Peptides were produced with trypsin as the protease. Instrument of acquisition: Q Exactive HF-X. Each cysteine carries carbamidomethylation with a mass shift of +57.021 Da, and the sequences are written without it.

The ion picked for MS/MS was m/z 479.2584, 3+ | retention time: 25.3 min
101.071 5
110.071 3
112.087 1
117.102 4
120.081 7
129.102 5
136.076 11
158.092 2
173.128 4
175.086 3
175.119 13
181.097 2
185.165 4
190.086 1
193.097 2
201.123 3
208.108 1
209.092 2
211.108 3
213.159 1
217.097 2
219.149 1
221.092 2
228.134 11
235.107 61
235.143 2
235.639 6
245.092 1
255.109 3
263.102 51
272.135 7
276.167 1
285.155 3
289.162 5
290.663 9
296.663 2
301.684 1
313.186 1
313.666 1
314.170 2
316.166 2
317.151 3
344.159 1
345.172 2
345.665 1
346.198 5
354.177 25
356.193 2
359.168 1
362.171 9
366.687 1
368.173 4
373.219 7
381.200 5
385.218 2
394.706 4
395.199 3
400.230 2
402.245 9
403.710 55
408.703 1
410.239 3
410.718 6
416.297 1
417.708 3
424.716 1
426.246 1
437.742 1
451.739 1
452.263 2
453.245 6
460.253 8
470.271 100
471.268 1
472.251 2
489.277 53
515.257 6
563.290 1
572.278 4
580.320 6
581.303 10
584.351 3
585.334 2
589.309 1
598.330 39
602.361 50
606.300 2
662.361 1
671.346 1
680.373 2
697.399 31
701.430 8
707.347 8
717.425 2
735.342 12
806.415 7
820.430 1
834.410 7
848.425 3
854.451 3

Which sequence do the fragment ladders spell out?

Since the precursor at m/z 479.2584 has charge 3+, its neutral mass is 1434.753 Da.

In the y series, reading runs from the C-terminus and begins at water plus a proton (19.018):
y1 175.119: +156.101 = R
y2 289.162: +114.043 = N
y3 402.245: +113.083 = L/I
y4 489.277: +87.032 = S
y5 602.361: +113.084 = L/I
y6 701.430: +99.069 = V
MH+ exceeds the last y ion by 734.33, corresponding to an unresolved gap

b ions read from the N-terminal end; the starting point is a proton (1.007):
b2 272.135: +271.128 = a gap that could be D + R
b3 400.230: +128.095 = K
b4 515.257: +115.027 = D
b5 572.278: +57.021 = G
b6 735.342: +163.064 = Y
b7 834.410: +99.068 = V

Sequence with mass gaps: <gap 271.128>KDGYVLSLNR. L is written for L/I.

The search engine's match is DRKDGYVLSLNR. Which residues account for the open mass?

- DR: calculated 271.128, observed 271.128
Calculated mass 1434.758 Da; observed 1434.753 Da.

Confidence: confident
Peak annotations:
  175.12 y1+
  289.16 y2+
  402.25 y3+
  489.28 y4+
  602.36 y5+
  301.68 y5++
  701.43 y6+
  272.14 b2+
  400.23 b3+
  515.26 b4+
  572.28 b5+
  735.34 b6+
  368.17 b6++
  834.41 b7+
  417.71 b7++
  158.09 y1-NH3+
  385.22 y3-NH3+
  471.27 y4-H2O+
  472.25 y4-NH3+
  584.35 y5-H2O+
  585.33 y5-NH3+
  255.11 b2-NH3+
  359.17 b6-H2O++
  408.70 b7-H2O++
  707.35 a6+
  806.42 a7+
  112.09 immonium R-NH3
  136.08 immonium Y
Further peaks fit a co-eluting peptide: DFVQPPTR (2+), giving b2+ 263.10, y2+ 276.17, b3+ 362.17, y3+ 373.22, y4+ 470.27, y5+ 598.33, y6+ 697.40